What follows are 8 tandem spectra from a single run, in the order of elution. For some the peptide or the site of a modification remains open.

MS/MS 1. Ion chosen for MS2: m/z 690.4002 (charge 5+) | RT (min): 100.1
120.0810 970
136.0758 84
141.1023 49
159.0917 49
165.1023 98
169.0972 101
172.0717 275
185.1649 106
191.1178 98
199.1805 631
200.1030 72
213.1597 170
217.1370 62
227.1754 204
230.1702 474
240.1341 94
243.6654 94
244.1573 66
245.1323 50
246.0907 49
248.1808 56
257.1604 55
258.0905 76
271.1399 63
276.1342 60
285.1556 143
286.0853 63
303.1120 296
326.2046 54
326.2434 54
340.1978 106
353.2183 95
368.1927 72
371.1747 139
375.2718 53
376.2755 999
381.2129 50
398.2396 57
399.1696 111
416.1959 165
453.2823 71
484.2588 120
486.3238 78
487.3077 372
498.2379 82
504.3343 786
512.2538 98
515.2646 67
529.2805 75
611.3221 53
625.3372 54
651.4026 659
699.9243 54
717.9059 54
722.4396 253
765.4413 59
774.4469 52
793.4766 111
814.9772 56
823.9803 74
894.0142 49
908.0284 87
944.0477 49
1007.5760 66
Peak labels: y1 +K[TMT6plex] at 376.2755; y2 +Q at 504.3343; y3 +F at 651.4026; y3 2+ at 326.2046; y4 +A at 722.4396; y5 +A at 793.4766; b2 +LL at 227.1754; b4 +GN at 398.2396; b5 +M at 529.2805; y2-H2O at 486.3238; y2-NH3 at 487.3077; y2-NH3 2+ at 244.1573; b4-NH3 at 381.2129; b5-NH3 at 512.2538; b6-NH3 at 625.3372; a2 at 199.1805; int(PA-CO) at 141.1023; int(PA) at 169.0972; int(GN) at 172.0717; int(IV-CO) at 185.1649; int(AQ) at 200.1030; int(IV) at 213.1597; int(MI-CO) at 217.1370; int(PAA) at 240.1341; int(MI) at 245.1323; int(NM) at 246.0907; int(AAQ) at 271.1399; int(FQ) at 276.1342; int(LGN) at 285.1556; int(GNM) at 303.1120; int(IVI) at 326.2434; int(PAAQ) at 368.1927; int(LGNM) at 416.1959; imm F at 120.0810; whole tag at 230.1702
Putative peptide: LLGNMIVIVLGHHLGK[TMT6plex]DFTPAAQAAFQK[TMT6plex]
Certainty: fairly confident, 90%
PTMs: a TMT 6/10/11-plex tag on K16 and a TMT 6/10/11-plex tag on K28 | Theoretical neutral mass: 3446.9630 Da | Mass error: +0.5 ppm | Precursor neutral mass: 3446.965 Da | Order not fixed by the main ion series: G3-N4, I6-Q23

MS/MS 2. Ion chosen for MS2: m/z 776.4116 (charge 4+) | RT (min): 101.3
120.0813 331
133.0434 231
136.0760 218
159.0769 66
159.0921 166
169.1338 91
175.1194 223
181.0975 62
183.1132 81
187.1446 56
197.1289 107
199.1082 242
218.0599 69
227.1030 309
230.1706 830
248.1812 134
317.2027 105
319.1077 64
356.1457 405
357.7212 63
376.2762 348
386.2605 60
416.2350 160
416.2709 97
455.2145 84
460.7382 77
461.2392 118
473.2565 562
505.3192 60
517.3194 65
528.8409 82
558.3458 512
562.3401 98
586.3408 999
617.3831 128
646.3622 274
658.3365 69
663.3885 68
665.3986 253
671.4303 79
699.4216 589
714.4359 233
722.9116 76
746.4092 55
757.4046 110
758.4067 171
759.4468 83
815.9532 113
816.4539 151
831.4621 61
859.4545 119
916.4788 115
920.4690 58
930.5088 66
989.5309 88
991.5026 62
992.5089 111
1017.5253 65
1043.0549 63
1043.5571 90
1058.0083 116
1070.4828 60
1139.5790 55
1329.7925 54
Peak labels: y1 +R at 175.1194; y8 2+ at 528.8409; y10 +C[Carbamidomethyl]I at 1329.7925; y10 2+ at 665.3986; y11 2+ +D at 722.9116; y12 2+ +W at 815.9532; y16 2+ at 1043.0549; b2 +[TMT6plex]-GE at 416.2350; b3 +G at 473.2565; b4 +I at 586.3408; b5 +L at 699.4216; b6 +C[Carbamidomethyl] at 859.4545; b7 +G at 916.4788; b8 +T at 1017.5253; a4 at 558.3458; a5 at 671.4303; a6 at 831.4621; a8 at 989.5309; int(C[Carbamidomethyl]GT) at 319.1077; int(PEE) at 356.1457; int(PEEV) at 455.2145; int(DC[Carbamidomethyl]IK[TMT6plex]) at 746.4092; imm C(cam) at 133.0434; imm W at 159.0921; whole tag at 230.1706; y12 2+ isotope at 816.4539; y16 2+ isotope at 1043.5571
Putative peptide: [TMT6plex]-GEGILC[Carbamidomethyl]GTPEEVWDC[Carbamidomethyl]IK[TMT6plex]PVASGLR via the M+1 peak
Certainty: confident, 99%
PTMs: a TMT 6/10/11-plex tag on the N-terminus, carbamidomethylation on C6, carbamidomethylation on C15 and a TMT 6/10/11-plex tag on K17 | Theoretical neutral mass: 3100.6091 Da | Precursor neutral mass: 3101.617 Da (M+1 peak) | Order not fixed by the main ion series: G1-E2, P9-V12, C15-I16, K17-L23

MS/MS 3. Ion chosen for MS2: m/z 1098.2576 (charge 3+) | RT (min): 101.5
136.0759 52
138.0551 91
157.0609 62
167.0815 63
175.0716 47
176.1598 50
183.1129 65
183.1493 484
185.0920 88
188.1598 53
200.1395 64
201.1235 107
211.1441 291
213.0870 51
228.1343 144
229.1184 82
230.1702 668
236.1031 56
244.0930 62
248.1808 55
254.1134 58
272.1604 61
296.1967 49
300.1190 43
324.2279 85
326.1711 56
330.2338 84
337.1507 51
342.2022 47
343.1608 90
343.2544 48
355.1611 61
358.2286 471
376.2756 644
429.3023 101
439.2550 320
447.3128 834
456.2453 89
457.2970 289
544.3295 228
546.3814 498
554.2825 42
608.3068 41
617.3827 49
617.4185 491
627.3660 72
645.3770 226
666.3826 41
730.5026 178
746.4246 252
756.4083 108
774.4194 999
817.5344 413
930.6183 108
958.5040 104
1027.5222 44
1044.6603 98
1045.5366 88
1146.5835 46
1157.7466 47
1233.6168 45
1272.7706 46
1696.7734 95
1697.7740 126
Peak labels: y1 +K[TMT6plex] at 376.2756; y2 +A at 447.3128; y3 +V at 546.3814; y4 +A at 617.4185; y5 +L at 730.5026; y6 +S at 817.5344; y7 +I at 930.6183; y8 +N at 1044.6603; y9 +L at 1157.7466; y10 +D at 1272.7706; b1 +[TMT6plex]-Q at 358.2286; b2 +V at 457.2970; b3 +S at 544.3295; b4 +T at 645.3770; b5 +E at 774.4194; b7 +PS at 958.5040; b8 +S at 1045.5366; b9 +T at 1146.5835; b10 +S at 1233.6168; b15 at 1696.7734; b4-H2O at 627.3660; b5-H2O at 756.4083; b8-H2O at 1027.5222; a1 at 330.2338; a2 at 429.3023; a4 at 617.3827; a5 at 746.4246; int(SS-H2O) at 157.0609; int(PS-H2O) at 167.0815; int(SS) at 175.0716; int(IS-H2O) at 183.1129; int(PI-CO) at 183.1493; int(PS) at 185.0920; int(LN-CO) at 200.1395; int(IS) at 201.1235; int(PI) at 211.1441; int(DP) at 213.0870; int(LN) at 228.1343; int(LD) at 229.1184; int(SLA) at 272.1604; int(SDP) at 300.1190; int(PIL) at 324.2279; int(DPI) at 326.1711; int(ILD) at 342.2022; int(DLN) at 343.1608; int(DPIL) at 439.2550; int(LDLN) at 456.2453; int(PILDLN) at 666.3826; whole tag at 230.1702; b15 isotope at 1697.7740
Putative peptide: [TMT6plex]-QVSTEPSSTSSSSSDPILDLNISLAVAK[TMT6plex] via the M+1 peak
Certainty: confident, 99%
PTMs: a TMT 6/10/11-plex tag on the N-terminus and a TMT 6/10/11-plex tag on K28 | Theoretical neutral mass: 3290.7499 Da | Precursor neutral mass: 3291.751 Da (M+1 peak) | Order not fixed by the main ion series: P6-S7, S11-D15, P16-L18

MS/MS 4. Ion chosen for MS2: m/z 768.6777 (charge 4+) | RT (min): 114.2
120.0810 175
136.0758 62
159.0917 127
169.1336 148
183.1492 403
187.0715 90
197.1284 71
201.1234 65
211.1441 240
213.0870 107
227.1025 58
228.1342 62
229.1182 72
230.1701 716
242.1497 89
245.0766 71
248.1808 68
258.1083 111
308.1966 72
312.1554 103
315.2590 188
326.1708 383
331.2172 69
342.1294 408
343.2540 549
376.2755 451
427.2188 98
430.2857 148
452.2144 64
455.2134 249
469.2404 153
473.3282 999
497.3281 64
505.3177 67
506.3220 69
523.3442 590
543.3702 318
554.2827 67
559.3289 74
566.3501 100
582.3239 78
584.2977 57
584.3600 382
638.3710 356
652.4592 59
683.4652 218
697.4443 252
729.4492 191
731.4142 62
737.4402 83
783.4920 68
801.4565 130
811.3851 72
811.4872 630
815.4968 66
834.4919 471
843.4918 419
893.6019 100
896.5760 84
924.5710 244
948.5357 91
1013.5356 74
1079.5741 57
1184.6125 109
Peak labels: y1 +K[TMT6plex] at 376.2755; y2 +F at 523.3442; y3 +D at 638.3710; y4 +V at 737.4402; y5 +P at 834.4919; y6 +N at 948.5357; y7 +M at 1079.5741; b1 +[TMT6plex]-I at 343.2540; b3 +PG at 497.3281; b4 +S at 584.3600; b5 +I at 697.4443; b6 +N at 811.4872; b7 +I at 924.5710; y2-NH3 at 506.3220; b4-H2O at 566.3501; a1 at 315.2590; a6 at 783.4920; a7 at 896.5760; int(GEA) at 258.1083; int(PVD) at 312.1554; int(PGSIN) at 469.2404; int(PGSINI) at 582.3239; imm F at 120.0810; whole tag at 230.1701
Putative peptide: [TMT6plex]-IPGSINIP[Oxidation]LDEVGEALQMNPVDFK[TMT6plex] via the M+1 peak
Certainty: tentative, 50%
Other contenders: [TMT6plex]-IPGSINIPLDEVGEALQM[Oxidation]NPVDFK[TMT6plex] via the M+1 peak, tentative, 40%
The doubt is over which residue is modified.
Precursor neutral mass: 3070.682 Da (M+1 peak)

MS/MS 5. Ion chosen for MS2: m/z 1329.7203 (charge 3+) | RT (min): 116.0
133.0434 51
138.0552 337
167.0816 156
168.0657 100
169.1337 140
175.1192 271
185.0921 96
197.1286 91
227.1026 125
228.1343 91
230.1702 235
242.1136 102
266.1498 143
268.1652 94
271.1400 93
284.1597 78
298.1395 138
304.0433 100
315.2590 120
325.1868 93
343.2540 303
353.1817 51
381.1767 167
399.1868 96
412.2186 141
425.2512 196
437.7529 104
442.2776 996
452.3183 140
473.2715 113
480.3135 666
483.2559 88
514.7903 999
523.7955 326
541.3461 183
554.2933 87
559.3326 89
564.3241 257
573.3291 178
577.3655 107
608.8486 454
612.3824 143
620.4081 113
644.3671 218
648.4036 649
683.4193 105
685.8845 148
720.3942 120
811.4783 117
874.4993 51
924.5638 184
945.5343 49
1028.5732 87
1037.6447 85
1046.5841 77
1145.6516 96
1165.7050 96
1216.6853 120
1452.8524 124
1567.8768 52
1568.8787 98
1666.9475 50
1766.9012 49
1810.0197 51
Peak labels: y1 +R at 175.1192; y4 +PVA at 442.2776; y5 +V at 541.3461; y6 +A at 612.3824; y7 +A at 683.4193; y8 +Q at 811.4783; y9 +L at 924.5638; y10 +I at 1037.6447; y11 +Q at 1165.7050; y14 +STV at 1452.8524; y15 +D at 1567.8768; y16 +V at 1666.9475; b1 +[TMT6plex]-L at 343.2540; b2 +H at 480.3135; b3 +P at 577.3655; b4 +A at 648.4036; b6 +PE at 874.4993; b6 2+ at 437.7529; b7 +A at 945.5343; b7 2+ at 473.2715; b8 +T at 1046.5841; b8 2+ at 523.7955; b9 +V at 1145.6516; b9 2+ at 573.3291; b10 +A at 1216.6853; b10 2+ at 608.8486; b11 2+ +A at 644.3671; b15 at 1766.9012; y4-NH3 at 425.2512; b8-H2O at 1028.5732; b8-H2O 2+ at 514.7903; b9-H2O 2+ at 564.3241; b12-H2O 2+ at 685.8845; a1 at 315.2590; a2 at 452.3183; a4 at 620.4081; int(PS-H2O) at 167.0816; int(VP-CO) at 169.1337; int(PS) at 185.0921; int(VP) at 197.1286; int(PE) at 227.1026; int(VQ) at 228.1343; int(PAP) at 266.1498; int(AVP) at 268.1652; int(QAA) at 271.1400; int(PSV) at 284.1597; int(APE) at 298.1395; int(PEAT) at 399.1868; int(PSVQ) at 412.2186; int(PSVQA) at 483.2559; int(PSVQAA) at 554.2933; imm C(cam) at 133.0434; whole tag at 230.1702; y15 isotope at 1568.8787
Putative peptide: [TMT6plex]-LHPAPEATVAATC[Carbamidomethyl]AFPSVQAAVDSTVQILQAAVPVAR via the M+1 peak
Certainty: confident, 98%
PTMs: a TMT 6/10/11-plex tag on the N-terminus and carbamidomethylation on C13 | Theoretical neutral mass: 3985.1298 Da | Precursor neutral mass: 3986.139 Da (M+1 peak) | Order not fixed by the main ion series: P5-E6, T12-F15, P16-A21, S24-V26, P34-A36

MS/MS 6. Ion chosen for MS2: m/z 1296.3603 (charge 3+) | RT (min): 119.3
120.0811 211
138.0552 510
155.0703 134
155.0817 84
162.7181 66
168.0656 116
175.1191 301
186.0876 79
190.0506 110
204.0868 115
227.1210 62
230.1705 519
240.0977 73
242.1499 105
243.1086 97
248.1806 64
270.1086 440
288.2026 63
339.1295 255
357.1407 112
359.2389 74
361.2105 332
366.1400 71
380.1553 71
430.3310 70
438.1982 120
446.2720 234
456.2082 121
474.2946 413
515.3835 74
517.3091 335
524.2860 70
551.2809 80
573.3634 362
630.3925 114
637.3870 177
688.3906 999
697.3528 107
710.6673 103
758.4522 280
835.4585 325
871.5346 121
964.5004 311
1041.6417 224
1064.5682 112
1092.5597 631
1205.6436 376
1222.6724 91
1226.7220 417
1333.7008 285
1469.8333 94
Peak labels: y1 +R at 175.1191; y2 +L at 288.2026; y3 +A at 359.2389; y4 +S at 446.2720; y5 +A at 517.3091; y6 +I at 630.3925; y7 +Q at 758.4522; y8 +I at 871.5346; y10 +AV at 1041.6417; y12 +GQ at 1226.7220; y15 +SGV at 1469.8333; b1 +[TMT6plex]-M at 361.2105; b2 +L at 474.2946; b3 +V at 573.3634; b4 +D at 688.3906; b5 +F at 835.4585; b6 +E at 964.5004; b7 +Q at 1092.5597; b8 +L at 1205.6436; b9 +Q at 1333.7008; a7 at 1064.5682; int(PG) at 155.0817; int(NA) at 186.0876; int(QL) at 242.1499; int(QN) at 243.1086; int(PGD) at 270.1086; int(PGDS) at 357.1407; int(PGDSV) at 456.2082; imm F at 120.0811; whole tag at 230.1705
Putative peptide: [TMT6plex]-MLVDFEQLQPGDSVIQNASNSGVGQAVIQIASALR via the M+2 peak
Certainty: fairly confident, 90%
PTMs: a TMT 6/10/11-plex tag on the N-terminus | Theoretical neutral mass: 3884.0305 Da | Precursor neutral mass: 3886.059 Da (M+2 peak) | Order not fixed by the main ion series: P10-N20, S21-V23, G24-Q25, A26-V27

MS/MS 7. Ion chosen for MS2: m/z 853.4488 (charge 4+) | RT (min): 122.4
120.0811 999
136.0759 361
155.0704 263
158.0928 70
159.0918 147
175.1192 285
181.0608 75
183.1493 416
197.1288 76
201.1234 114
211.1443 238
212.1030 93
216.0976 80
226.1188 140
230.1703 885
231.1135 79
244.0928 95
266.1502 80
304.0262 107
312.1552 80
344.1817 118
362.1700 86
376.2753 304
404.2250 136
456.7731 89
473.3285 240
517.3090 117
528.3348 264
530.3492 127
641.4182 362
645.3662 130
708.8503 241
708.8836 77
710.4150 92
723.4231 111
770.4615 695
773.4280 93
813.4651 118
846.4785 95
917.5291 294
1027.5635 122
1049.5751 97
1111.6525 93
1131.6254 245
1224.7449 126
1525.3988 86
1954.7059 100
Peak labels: y1 +R at 175.1192; y4 +TGA at 404.2250; y5 +L at 517.3090; y6 +Q at 645.3662; y7 +Q at 773.4280; y9 +YL at 1049.5751; b3 +[TMT6plex]-QGL at 528.3348; b4 +L at 641.4182; b5 +E at 770.4615; b6 +F at 917.5291; b8 +VD at 1131.6254; y1-NH3 at 158.0928; int(TN) at 216.0976; int(QD) at 244.0928; int(FVD) at 362.1700; imm F at 120.0811; imm Y at 136.0759; whole tag at 230.1703
Putative peptide: [TMT6plex]-QGLLEFVDITATNNTSAIQDYLQQLTGAR via the M+1 peak
Certainty: tentative, 40%
Other contenders: [TMT6plex]-QGLLEFVDITATN[Deamidated]NTSAIQDYLQQLTGAR, doubtful, 25%; [TMT6plex]-QGLLEFVDITATNN[Deamidated]TSAIQDYLQQLTGAR, doubtful, 20%
Deamidation and a 13C precursor both add about 1 Da.
Precursor neutral mass: 3409.766 Da (M+1 peak)

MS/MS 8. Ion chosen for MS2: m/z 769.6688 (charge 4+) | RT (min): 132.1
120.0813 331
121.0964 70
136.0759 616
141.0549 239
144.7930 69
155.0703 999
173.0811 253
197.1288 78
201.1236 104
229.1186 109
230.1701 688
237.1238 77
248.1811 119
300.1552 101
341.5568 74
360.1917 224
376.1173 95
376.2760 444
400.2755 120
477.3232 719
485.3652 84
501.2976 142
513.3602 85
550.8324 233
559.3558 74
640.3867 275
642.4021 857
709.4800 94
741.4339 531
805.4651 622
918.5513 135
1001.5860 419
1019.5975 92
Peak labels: y1 +K[TMT6plex] at 376.2760; y2 +T at 477.3232; y3 +Y at 640.3867; y4 +T at 741.4339; b2 +[TMT6plex]-GI at 400.2755; b3 +L at 513.3602; b4 +E at 642.4021; b5 +Y at 805.4651; b6 +L at 918.5513; b7 +T at 1019.5975; b7-H2O at 1001.5860; a3 at 485.3652; int(TV) at 201.1236; int(EV) at 229.1186; int(VAE) at 300.1552; int(MED) at 376.1173; imm Y at 136.0759; whole tag at 230.1701
Putative peptide: [TMT6plex]-GILEYLTVAEVVETMEDLVTYTK[TMT6plex] via the M+1 peak
Certainty: fairly confident, 90%
PTMs: a TMT 6/10/11-plex tag on the N-terminus and a TMT 6/10/11-plex tag on K23 | Theoretical neutral mass: 3073.6551 Da | Precursor neutral mass: 3074.646 Da (M+1 peak) | Order not fixed by the main ion series: G1-I2, V8-V19

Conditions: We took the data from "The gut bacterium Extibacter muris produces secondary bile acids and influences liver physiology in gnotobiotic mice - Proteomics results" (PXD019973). Origin (species): Mus musculus. Sample details: material: liver. Protease: trypsin. Spectra from Q Exactive HF.